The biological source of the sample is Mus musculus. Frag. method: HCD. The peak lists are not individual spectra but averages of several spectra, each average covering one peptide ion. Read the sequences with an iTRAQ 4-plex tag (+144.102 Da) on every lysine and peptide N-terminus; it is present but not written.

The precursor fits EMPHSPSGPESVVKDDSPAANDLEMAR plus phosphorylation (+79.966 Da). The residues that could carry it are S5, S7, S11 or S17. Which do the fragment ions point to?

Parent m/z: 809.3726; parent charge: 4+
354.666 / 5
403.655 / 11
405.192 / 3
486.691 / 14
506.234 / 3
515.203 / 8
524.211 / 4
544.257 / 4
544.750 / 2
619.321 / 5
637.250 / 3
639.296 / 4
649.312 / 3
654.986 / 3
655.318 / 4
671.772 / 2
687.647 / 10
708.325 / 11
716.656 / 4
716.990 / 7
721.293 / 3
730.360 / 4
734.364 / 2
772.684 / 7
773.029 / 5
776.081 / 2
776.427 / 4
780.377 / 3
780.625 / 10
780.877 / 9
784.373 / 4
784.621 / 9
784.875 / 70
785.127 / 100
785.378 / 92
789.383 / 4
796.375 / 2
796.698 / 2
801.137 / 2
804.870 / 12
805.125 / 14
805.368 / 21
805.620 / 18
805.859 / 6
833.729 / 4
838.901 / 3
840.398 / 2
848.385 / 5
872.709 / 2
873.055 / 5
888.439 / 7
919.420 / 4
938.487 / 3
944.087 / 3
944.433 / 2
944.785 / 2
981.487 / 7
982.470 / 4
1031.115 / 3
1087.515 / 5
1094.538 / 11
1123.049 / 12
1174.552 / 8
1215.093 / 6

The observation of b5^2 at 403.655 and y22^2 at 1215.093 is consistent with S5 and inconsistent with S7. The ion evidence from b5^2 at 403.655, y17^2 at 981.487 and y19^2 at 1094.538 matches a modified S5 and not a modification on S11. Compatible with b5^2 at 403.655, b16^3 at 687.647 and y19^2 at 1094.538: S5. Not compatible: S17. The modification is placed on S5, which gives EMPHS[Phospho]PSGPESVVKDDSPAANDLEMAR.

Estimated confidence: 0.98
Matched peaks: 354.666 -> b5-H3PO4^2; 403.655 -> b5^2; 405.192 -> b2; 486.691 -> b7-H2O^2; 506.234 -> y4; 515.203 -> b8-H2O^2; 524.211 -> b8^2; 544.257 -> y10^2; 544.750 -> y10^2 13C; 619.321 -> y5; 637.250 -> b10^2; 639.296 -> b4; 649.312 -> b15^3; 671.772 -> b11-H2O^2; 687.647 -> b16^3; 708.325 -> b5-H3PO4; 716.656 -> b17^3; 716.990 -> b17^3 13C; 721.293 -> b12-H2O^2; 734.364 -> y6; 772.684 -> b19^3; 773.029 -> b19^3 13C; 784.875 -> p-H3PO4^4; 785.127 -> p-H3PO4^4 13C; 785.378 -> p-H3PO4^4 13C2; 796.375 -> b20^3; 796.698 -> b20^3 13C; 804.870 -> p-H2O^4; 805.125 -> p-NH3^4; 805.368 -> b6-H3PO4; 838.901 -> y14^2; 848.385 -> y7; 872.709 -> b22^3; 873.055 -> b22^3 13C; 888.439 -> y15^2; 919.420 -> y8; 944.087 -> y25^3; 944.433 -> y25^3 13C; 981.487 -> y17^2; 1087.515 -> y10; 1094.538 -> y19^2; 1174.552 -> y11; 1215.093 -> y22^2